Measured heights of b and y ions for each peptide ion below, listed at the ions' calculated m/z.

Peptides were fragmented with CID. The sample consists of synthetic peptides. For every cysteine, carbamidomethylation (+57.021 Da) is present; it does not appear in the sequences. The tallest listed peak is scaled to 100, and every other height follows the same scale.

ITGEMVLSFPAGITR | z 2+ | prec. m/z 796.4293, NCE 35
1. 272.160(1%) b3
2. 276.167(6%) y2
3. 381.219(5%) y7++
4. 389.251(3%) y3
5. 401.203(7%) b4
6. 446.272(6%) y4
7. 481.277(1%) y9++
8. 517.309(4%) y5
9. 532.244(6%) b5
10. 596.331(8%) y11++
11. 614.362(100%) y6
12. 631.312(29%) b6
13. 660.853(1%) y12++
14. 739.887(1%) y14++
15. 744.396(28%) b7
16. 761.430(56%) y7
17. 831.428(9%) b8
18. 848.462(79%) y8
19. 961.547(60%) y9
20. 978.496(18%) b9
21. 1060.615(12%) y10
22. 1075.549(1%) b10
23. 1146.586(1%) b11
24. 1191.655(13%) y11
25. 1203.608(1%) b12
26. 1316.692(2%) b13
27. 1320.698(1%) y12
28. 1377.719(1%) y13
29. 1417.740(1%) b14

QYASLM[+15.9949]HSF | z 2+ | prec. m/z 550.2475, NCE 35
1. 166.086(10%) y1
2. 253.118(8%) y2
3. 269.110(10%) y4++
4. 292.129(15%) b2
5. 325.652(3%) y5++
6. 363.166(12%) b3
7. 369.168(11%) y6++
8. 390.177(31%) y3
9. 404.687(72%) y7++
10. 450.198(10%) b4
11. 467.708(35%) b8++
12. 486.218(4%) y8++
13. 537.213(78%) y4
14. 563.282(1%) b5
15. 650.297(83%) y5
16. 710.318(2%) b6
17. 737.329(100%) y6
18. 808.366(53%) y7
19. 847.377(2%) b7
20. 934.409(11%) b8
21. 971.429(2%) y8

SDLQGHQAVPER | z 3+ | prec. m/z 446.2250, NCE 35
1. 175.119(7%) y1
2. 201.111(7%) y3++
3. 203.066(12%) b2
4. 250.645(1%) y4++
5. 286.164(1%) y5++
6. 304.162(1%) y2
7. 316.150(11%) b3
8. 319.648(1%) b6++
9. 350.193(2%) y6++
10. 383.678(2%) b7++
11. 401.214(77%) y3
12. 419.196(14%) b8++
13. 447.233(1%) y8++
14. 468.730(44%) b9++
15. 500.283(7%) y4
16. 501.230(2%) b5
17. 511.262(27%) y9++
18. 517.257(1%) b10++
19. 567.804(100%) y10++
20. 571.320(6%) y5
21. 581.778(1%) b11++
22. 625.318(7%) y11++
23. 638.289(1%) b6
24. 699.378(5%) y6
25. 766.348(1%) b7
26. 837.385(3%) b8
27. 893.459(1%) y8
28. 936.453(2%) b9

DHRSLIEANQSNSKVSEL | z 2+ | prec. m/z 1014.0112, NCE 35
1. 348.177(1%) y3
2. 409.194(2%) b3
3. 447.245(1%) y4
4. 496.226(1%) b4
5. 496.256(1%) y9++
6. 518.762(1%) b9++
7. 575.340(2%) y5
8. 588.796(1%) y11++
9. 609.310(3%) b5
10. 626.307(2%) b11++
11. 653.318(1%) y12++
12. 662.372(3%) y6
13. 683.329(1%) b12++
14. 722.394(9%) b6
15. 726.845(3%) b13++
16. 766.402(1%) y14++
17. 776.415(3%) y7
18. 790.892(6%) b14++
19. 840.427(19%) b15++
20. 851.437(10%) b7
21. 863.447(3%) y8
22. 883.943(16%) b16++
23. 887.968(8%) y16++
24. 922.474(9%) b8
25. 948.464(30%) b17++
26. 956.498(100%) y17++
27. 991.505(4%) y9
28. 1036.517(4%) b9
29. 1105.548(4%) y10
30. 1164.576(5%) b10
31. 1176.585(6%) y11
32. 1251.608(3%) b11
33. 1305.628(5%) y12
34. 1365.651(4%) b12
35. 1418.712(1%) y13
36. 1452.683(2%) b13
37. 1531.796(1%) y14
38. 1580.778(1%) b14
39. 1618.828(1%) y15
40. 1679.846(1%) b15
41. 1766.878(1%) b16
42. 1774.929(1%) y16

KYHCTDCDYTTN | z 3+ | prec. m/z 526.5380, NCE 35
1. 215.116(1%) b3++
2. 234.108(3%) y2
3. 292.166(1%) b2
4. 335.156(1%) y3
5. 345.655(1%) b5++
6. 403.169(1%) b6++
7. 429.224(1%) b3
8. 483.184(1%) b7++
9. 498.219(1%) y4
10. 540.697(1%) b8++
11. 589.255(1%) b4
12. 613.246(1%) y5
13. 622.229(4%) b9++
14. 643.724(1%) y10++
15. 672.753(24%) b10++
16. 690.303(1%) b5
17. 723.277(100%) b11++
18. 773.277(1%) y6
19. 805.330(1%) b6
20. 888.304(1%) y7
21. 965.360(1%) b7
22. 989.352(1%) y8
23. 1080.387(1%) b8
24. 1243.451(1%) b9

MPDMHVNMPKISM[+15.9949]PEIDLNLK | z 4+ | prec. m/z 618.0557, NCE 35
1. 229.101(3%) b2
2. 244.166(1%) y4++
3. 260.197(2%) y2
4. 301.679(1%) y5++
5. 306.617(1%) b5++
6. 344.127(2%) b3
7. 356.151(1%) b6++
8. 358.221(15%) y6++
9. 374.240(3%) y3
10. 394.514(1%) b10+++
11. 413.173(1%) b7++
12. 432.208(3%) b11+++
13. 461.219(3%) b12+++
14. 471.269(64%) y8++
15. 472.930(2%) y12+++
16. 475.168(2%) b4
17. 487.324(17%) y4
18. 505.281(3%) y13+++
19. 510.231(17%) b13+++
20. 527.219(3%) b9++
21. 542.582(28%) b14+++
22. 544.786(1%) y9++
23. 585.596(20%) b15+++
24. 588.302(3%) y10++
25. 591.267(3%) b10++
26. 602.351(61%) y5
27. 612.227(2%) b5
28. 647.809(3%) b11++
29. 665.685(3%) y17+++
30. 691.325(6%) b12++
31. 699.328(10%) b18+++
32. 709.365(5%) y18+++
33. 711.295(4%) b6
34. 715.435(49%) y6
35. 737.342(3%) b19+++
36. 757.418(7%) y13++
37. 764.843(96%) b13++
38. 775.037(12%) b20+++
39. 780.058(42%) y20+++
40. 813.369(10%) b14++
41. 822.939(2%) y14++
42. 825.338(4%) b7
43. 844.477(9%) y7
44. 877.890(100%) b15++
45. 879.960(4%) y15++
46. 929.494(1%) y16++
47. 934.432(2%) b16++
48. 941.530(12%) y8
49. 956.379(1%) b8
50. 991.946(2%) b17++
51. 998.024(1%) y17++
52. 1048.488(1%) b18++
53. 1053.431(1%) b9
54. 1063.544(1%) y18++
55. 1088.566(1%) y9
56. 1105.509(1%) b19++
57. 1121.057(1%) y19++
58. 1175.598(1%) y10
59. 1181.526(1%) b10
60. 1294.610(1%) b11
61. 1513.829(1%) y13

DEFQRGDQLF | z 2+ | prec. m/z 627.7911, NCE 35
1. 245.077(3%) b2
2. 279.170(8%) y2
3. 338.656(1%) b5++
4. 367.167(1%) b6++
5. 368.193(1%) y6++
6. 392.145(2%) b3
7. 407.229(3%) y3
8. 424.680(1%) b7++
9. 432.222(1%) y7++
10. 488.710(10%) b8++
11. 505.756(12%) y8++
12. 520.204(2%) b4
13. 522.256(8%) y4
14. 545.252(100%) b9++
15. 570.278(2%) y9++
16. 579.277(3%) y5
17. 676.305(6%) b5
18. 733.326(2%) b6
19. 735.378(5%) y6
20. 848.353(7%) b7
21. 863.437(3%) y7
22. 976.412(21%) b8
23. 1010.505(3%) y8
24. 1089.496(10%) b9

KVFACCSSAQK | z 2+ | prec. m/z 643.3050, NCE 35
1. 228.171(6%) b2
2. 260.640(1%) y5++
3. 275.171(3%) y2
4. 346.208(3%) y3
5. 375.239(6%) b3
6. 420.671(3%) y7++
7. 427.188(1%) b7++
8. 433.241(7%) y4
9. 446.276(9%) b4
10. 456.189(1%) y8++
11. 470.704(1%) b8++
12. 506.223(1%) b9++
13. 520.273(8%) y5
14. 529.723(6%) y9++
15. 570.252(2%) b10++
16. 579.258(6%) y10++
17. 606.307(5%) b5
18. 680.303(17%) y6
19. 766.337(7%) b6
20. 840.334(34%) y7
21. 853.370(4%) b7
22. 911.371(42%) y8
23. 940.402(6%) b8
24. 1011.439(15%) b9
25. 1058.439(100%) y9
26. 1139.497(21%) b10
27. 1157.508(41%) y10

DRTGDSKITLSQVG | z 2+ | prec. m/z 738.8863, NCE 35
1. 272.135(5%) b2
2. 303.166(3%) y3
3. 373.183(4%) b3
4. 390.198(9%) y4
5. 423.258(3%) y8++
6. 430.204(20%) b4
7. 437.225(3%) b8++
8. 503.282(4%) y5
9. 524.288(3%) y10++
10. 544.291(13%) b10++
11. 545.231(79%) b5
12. 603.322(4%) y12++
13. 604.330(14%) y6
14. 632.263(27%) b6
15. 651.836(35%) b12++
16. 681.373(64%) y13++
17. 701.370(100%) b13++
18. 717.414(24%) y7
19. 760.358(18%) b7
20. 845.509(11%) y8
21. 873.442(46%) b8
22. 932.541(50%) y9
23. 974.490(13%) b9
24. 1047.568(1%) y10
25. 1087.574(42%) b10
26. 1104.589(4%) y11
27. 1174.606(12%) b11
28. 1205.637(3%) y12
29. 1302.665(1%) b12
30. 1361.738(1%) y13

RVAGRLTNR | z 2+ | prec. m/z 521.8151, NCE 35
1. 175.119(86%) y1
2. 252.150(38%) y4++
3. 256.177(2%) b2
4. 289.162(4%) y2
5. 327.214(7%) b3
6. 330.201(8%) y5++
7. 358.712(20%) y6++
8. 377.738(23%) b7++
9. 384.235(11%) b4
10. 390.210(84%) y3
11. 394.230(5%) y7++
12. 503.294(100%) y4
13. 540.336(33%) b5
14. 653.421(15%) b6
15. 659.395(3%) y5
16. 716.416(12%) y6
17. 754.468(8%) b7
18. 787.453(1%) y7
19. 868.511(27%) b8
20. 886.522(8%) y8

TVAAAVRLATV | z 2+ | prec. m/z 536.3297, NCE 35
1. 201.123(12%) b2
2. 219.134(39%) y2
3. 272.160(7%) b3
4. 280.182(1%) y5++
5. 290.171(2%) y3
6. 329.716(1%) y6++
7. 335.206(1%) b7++
8. 343.198(5%) b4
9. 365.235(1%) y7++
10. 391.748(3%) b8++
11. 403.255(4%) y4
12. 414.235(7%) b5
13. 436.272(4%) y9++
14. 477.790(56%) b10++
15. 513.303(6%) b6
16. 559.356(13%) y5
17. 658.425(16%) y6
18. 669.404(13%) b7
19. 729.462(13%) y7
20. 782.488(12%) b8
21. 800.499(9%) y8
22. 853.525(100%) b9
23. 871.536(37%) y9
24. 954.573(5%) b10
25. 970.604(1%) y10